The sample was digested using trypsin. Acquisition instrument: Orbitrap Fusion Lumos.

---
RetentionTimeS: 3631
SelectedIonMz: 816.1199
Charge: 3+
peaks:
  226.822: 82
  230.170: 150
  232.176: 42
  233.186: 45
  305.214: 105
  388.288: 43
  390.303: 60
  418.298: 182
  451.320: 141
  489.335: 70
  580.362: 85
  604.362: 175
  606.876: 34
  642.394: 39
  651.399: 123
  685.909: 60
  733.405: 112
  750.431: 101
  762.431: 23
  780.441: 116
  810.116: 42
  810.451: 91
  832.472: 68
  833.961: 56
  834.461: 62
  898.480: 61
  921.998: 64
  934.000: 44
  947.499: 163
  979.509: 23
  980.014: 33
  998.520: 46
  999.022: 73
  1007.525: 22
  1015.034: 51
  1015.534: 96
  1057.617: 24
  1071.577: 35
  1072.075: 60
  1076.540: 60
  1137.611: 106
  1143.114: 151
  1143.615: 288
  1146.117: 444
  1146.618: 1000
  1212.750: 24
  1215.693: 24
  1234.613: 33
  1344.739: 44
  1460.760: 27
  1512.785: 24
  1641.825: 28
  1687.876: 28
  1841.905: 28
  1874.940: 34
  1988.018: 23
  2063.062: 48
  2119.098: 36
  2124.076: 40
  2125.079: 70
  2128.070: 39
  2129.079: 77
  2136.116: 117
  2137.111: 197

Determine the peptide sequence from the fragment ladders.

Precursor m/z 816.1199, charge 3+, neutral mass 2445.338 Da.

y-ion ladder, read starting at the C-terminus, from H2O plus a proton (19.018):
y1 451.320: +432.302 = K(+304.21)
y2 580.362: +129.042 = E
y3 651.399: +71.037 = A
y4 780.441: +129.042 = E
y5 1212.750: +432.309 = K(+304.21)
What remains between the final y ion and the whole peptide (MH+)? 1233.60 = a stretch that the mass alone does not identify

b series | from N-terminus | start H+ (1.007):
b1 418.298: +417.291 = L/I with the terminal +304.21
b2 489.335: +71.037 = A
b3 604.362: +115.027 = D
b4 733.405: +129.043 = E
b5 832.472: +99.067 = V
b6 947.499: +115.027 = D
b7 1076.540: +129.041 = E
b9 1234.613: +158.073 = possibly A + S, or G + T

Together the steps give [+304.2071]-LADEVDE(158.073 Da)K[+304.2071]EAEK[+304.2071], with each open stretch written as its mass. Mass does not tell L from I, so L stands for either.

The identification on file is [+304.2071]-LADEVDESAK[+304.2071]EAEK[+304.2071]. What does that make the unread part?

158.073 Da is SA, whose residues add up to 158.069.
Total: 2445.342 Da calculated, 2445.338 Da from the precursor.

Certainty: confident
Identified fragments: {"whole tag": 305.214, "a1": 390.303, "b1": 418.298, "y1": 451.320, "b2": 489.335, "y2": 580.362, "b3": 604.362, "y5²⁺": 606.876, "y6²⁺": 642.394, "y3": 651.399, "y7²⁺": 685.909, "b4": 733.405, "y8²⁺": 750.431, "y4-H2O": 762.431, "y4": 780.441, "precursor-H2O³⁺": 810.116, "precursor-NH3³⁺": 810.451, "b5": 832.472, "b10²⁺": 833.961, "b10²⁺ 13C": 834.461, "b11²⁺": 898.480, "y11²⁺": 921.998, "b12²⁺": 934.000, "b6": 947.499, "y12²⁺": 979.509, "y12²⁺ 13C": 980.014, "b13²⁺": 998.520, "b13²⁺ 13C": 999.022, "y13²⁺": 1015.034, "y13²⁺ 13C": 1015.534, "b7": 1076.540, "y5": 1212.750, "b9": 1234.613}